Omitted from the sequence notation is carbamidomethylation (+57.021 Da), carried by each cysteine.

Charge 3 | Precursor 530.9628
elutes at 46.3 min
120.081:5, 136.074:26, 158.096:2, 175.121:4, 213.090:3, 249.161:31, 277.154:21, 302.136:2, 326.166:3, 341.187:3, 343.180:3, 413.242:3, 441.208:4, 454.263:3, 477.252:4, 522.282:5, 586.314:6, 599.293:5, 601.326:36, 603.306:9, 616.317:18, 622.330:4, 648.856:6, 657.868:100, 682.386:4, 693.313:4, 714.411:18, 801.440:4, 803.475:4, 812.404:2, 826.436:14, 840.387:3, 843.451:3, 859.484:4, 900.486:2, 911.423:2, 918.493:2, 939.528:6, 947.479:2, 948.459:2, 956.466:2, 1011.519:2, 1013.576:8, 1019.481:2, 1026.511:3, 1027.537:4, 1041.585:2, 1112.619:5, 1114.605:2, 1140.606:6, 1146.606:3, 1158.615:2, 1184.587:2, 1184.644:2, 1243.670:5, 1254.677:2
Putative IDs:
- YLLGTSIARPCIAR, probability 90%
Modifications: only the fixed ones | Monoisotopic mass: 1589.8712 Da | Backbone bonds with an ion: 5 of 13 | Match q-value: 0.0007 | Residues whose order the peaks leave open: G4-R9, P10-A13
Fragment ions: {"imm Y": 136.074, "y1": 175.121, "a2": 249.161, "b2": 277.154, "y5-NH3": 599.293, "y11²⁺": 601.326, "y5": 616.317, "y12-H2O²⁺": 648.856, "y12²⁺": 657.868, "y13²⁺": 714.411, "y7-NH3": 826.436}

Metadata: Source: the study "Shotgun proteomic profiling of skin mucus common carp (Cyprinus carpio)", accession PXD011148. Sample from Cyprinus carpio. Mucus solubilized in urea/thiourea/CHAPS lysis buffer, sonicated; 1D SDS-PAGE, silver staining, in-gel trypsin digestion; nano-LC on a 25 cm PepMap C18 column, TripleTOF 5600+ with IDA library runs and SWATH quantification. The digestion used trypsin. Spectra from TripleTOF 5600.